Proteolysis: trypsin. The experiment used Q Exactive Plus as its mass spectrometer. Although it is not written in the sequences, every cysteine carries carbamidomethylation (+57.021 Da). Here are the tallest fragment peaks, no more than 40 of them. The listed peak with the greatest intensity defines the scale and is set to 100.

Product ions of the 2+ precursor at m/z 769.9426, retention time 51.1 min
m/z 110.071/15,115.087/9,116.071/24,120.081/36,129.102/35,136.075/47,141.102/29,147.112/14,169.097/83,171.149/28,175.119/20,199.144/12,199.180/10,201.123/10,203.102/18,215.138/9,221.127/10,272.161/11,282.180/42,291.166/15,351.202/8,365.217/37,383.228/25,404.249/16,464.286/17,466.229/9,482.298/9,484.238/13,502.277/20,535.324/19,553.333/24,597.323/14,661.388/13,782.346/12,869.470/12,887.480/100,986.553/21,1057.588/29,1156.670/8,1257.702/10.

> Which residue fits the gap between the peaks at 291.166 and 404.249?
Spacing 113.083 -> leucine or isoleucine (L/I), residue mass 113.084.

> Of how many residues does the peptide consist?
A total of 16 residues.

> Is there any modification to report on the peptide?
Modifications to report: none.

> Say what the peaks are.
129.102 y(1)-H2O
141.102 a(2)
147.112 y(1)
169.097 b(2)
201.123 internal-TV
215.138 internal-LT
272.161 internal-TVA
282.180 b(3)
291.166 y(3)
365.217 b(4)-H2O
383.228 b(4)
404.249 y(4)
464.286 b(5)-H2O
482.298 b(5)
484.238 internal-PEGTV
535.324 b(6)-H2O
553.333 b(6)
597.323 internal-PEGTVI
661.388 y(7)
869.470 y(9)-H2O
887.480 y(9)
986.553 y(10)
1057.588 y(11)
1257.702 y(13)

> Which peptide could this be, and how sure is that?
PALTVAVPEGTVISGK
How sure: 0.99

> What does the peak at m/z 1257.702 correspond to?
m/z 1257.702, ion y(13), the last 13 residues (TVAVPEGTVISGK), charge 1+.